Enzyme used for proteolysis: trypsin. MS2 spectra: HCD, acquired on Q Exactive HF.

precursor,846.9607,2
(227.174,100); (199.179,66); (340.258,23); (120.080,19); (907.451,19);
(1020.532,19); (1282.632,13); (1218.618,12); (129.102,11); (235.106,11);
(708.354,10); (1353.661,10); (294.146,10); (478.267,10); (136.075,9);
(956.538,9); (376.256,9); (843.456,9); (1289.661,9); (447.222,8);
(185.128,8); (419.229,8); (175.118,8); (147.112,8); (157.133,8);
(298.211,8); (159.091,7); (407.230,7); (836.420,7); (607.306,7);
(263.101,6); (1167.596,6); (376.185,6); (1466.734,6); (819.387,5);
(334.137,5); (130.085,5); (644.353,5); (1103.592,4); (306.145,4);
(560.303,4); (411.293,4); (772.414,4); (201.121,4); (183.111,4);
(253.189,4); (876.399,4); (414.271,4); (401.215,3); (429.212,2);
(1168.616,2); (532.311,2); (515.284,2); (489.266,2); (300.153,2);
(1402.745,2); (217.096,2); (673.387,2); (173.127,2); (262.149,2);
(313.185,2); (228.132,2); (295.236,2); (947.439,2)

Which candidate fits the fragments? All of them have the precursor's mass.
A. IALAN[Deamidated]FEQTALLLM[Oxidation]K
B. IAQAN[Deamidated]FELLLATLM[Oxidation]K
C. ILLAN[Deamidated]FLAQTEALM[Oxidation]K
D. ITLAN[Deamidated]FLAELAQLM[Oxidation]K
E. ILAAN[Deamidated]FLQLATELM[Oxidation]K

Select C (ILLAN[Deamidated]FLAQTEALM[Oxidation]K).

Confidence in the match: confident
Labelled peaks:
120.080: immonium F
129.102: y1-H2O
130.085: y1-NH3
147.112: y1
157.133: int. LA-CO
185.128: int. LA
199.179: a2
227.174: b2
235.106: int. N[Deamidated]F-CO
263.101: int. N[Deamidated]F
294.146: y2
298.211: int. LLA
300.153: int. LAN[Deamidated]
313.185: int. LAQ
334.137: int. AN[Deamidated]F
340.258: b3
376.185: int. N[Deamidated]FL
407.230: y3
411.293: b4
414.271: y4-CH4SO
447.222: int. LAN[Deamidated]F
478.267: y4
607.306: y5
644.353: y6-CH4SO
673.387: b6
708.354: y6
772.414: y7-CH4SO
819.387: y7-NH3
836.420: y7
843.456: y8-CH4SO
907.451: y8
956.538: y9-CH4SO
1020.532: y9
1167.596: y10
1282.632: y11
1289.661: y12-CH4SO
1353.661: y12
1402.745: y13-CH4SO
1466.734: y13